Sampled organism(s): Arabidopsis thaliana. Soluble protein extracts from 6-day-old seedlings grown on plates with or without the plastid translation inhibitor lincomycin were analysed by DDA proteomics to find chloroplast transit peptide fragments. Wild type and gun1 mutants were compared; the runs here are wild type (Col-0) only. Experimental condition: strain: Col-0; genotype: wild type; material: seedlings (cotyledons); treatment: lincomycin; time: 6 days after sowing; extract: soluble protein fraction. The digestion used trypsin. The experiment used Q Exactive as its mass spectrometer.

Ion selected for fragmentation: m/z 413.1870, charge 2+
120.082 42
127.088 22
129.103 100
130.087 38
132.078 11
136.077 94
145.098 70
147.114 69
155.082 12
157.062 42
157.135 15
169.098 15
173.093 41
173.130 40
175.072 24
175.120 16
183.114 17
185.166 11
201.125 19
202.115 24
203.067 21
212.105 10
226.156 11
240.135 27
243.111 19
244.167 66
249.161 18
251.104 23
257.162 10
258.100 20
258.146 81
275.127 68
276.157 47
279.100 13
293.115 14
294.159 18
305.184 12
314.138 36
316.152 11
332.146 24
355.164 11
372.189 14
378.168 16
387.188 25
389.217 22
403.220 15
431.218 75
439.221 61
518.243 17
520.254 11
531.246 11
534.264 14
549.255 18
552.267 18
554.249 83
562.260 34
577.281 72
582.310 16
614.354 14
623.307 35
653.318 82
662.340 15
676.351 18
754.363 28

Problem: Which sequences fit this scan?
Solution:
1. SDAFEEK [98%]

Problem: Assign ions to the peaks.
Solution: 129.103 -> y1-H2O; 258.146 -> y2-H2O; 147.114 -> y1; 276.157 -> y2; 120.082 -> imm. F; 130.087 -> y1-NH3; 623.307 -> y5; 387.188 -> y3-H2O; 175.072 -> a2; 203.067 -> b2; 552.267 -> y4; 534.264 -> y4-H2O

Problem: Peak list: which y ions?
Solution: y1, y2, y4 and y5.